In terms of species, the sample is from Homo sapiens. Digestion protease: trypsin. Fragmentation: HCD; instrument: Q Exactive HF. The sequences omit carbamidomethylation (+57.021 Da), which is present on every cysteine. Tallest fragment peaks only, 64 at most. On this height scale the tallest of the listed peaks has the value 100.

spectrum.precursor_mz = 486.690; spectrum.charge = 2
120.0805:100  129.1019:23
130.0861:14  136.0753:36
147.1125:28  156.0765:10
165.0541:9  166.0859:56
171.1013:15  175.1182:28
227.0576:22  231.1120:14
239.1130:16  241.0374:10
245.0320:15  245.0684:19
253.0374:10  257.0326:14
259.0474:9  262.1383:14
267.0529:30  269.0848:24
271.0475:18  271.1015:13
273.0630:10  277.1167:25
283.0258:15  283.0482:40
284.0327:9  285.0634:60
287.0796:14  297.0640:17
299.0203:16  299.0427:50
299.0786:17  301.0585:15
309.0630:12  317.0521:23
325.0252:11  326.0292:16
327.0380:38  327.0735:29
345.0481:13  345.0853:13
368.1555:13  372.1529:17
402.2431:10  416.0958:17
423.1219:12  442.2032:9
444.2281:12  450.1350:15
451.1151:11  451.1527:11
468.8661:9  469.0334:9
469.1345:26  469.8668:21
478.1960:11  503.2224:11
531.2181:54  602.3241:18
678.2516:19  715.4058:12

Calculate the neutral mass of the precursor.
The m/z less the proton mass (1.00728), all multiplied by 2, is 971.365 Da.

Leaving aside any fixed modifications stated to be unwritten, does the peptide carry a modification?
Reportable modification: yes; oxidation on M5.

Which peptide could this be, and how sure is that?
HTEYM(ox)EF - 98%

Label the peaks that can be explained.
120.0805 imm(F); 166.0859 y1; 531.2181 b4; 136.0753 imm(Y); 277.1167 y2-H2O; 678.2516 b5; 239.1130 b2; 368.1555 b3; 503.2224 a4

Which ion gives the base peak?
For m/z 120.0805, the assignment is imm(F): the immonium ion of phenylalanine.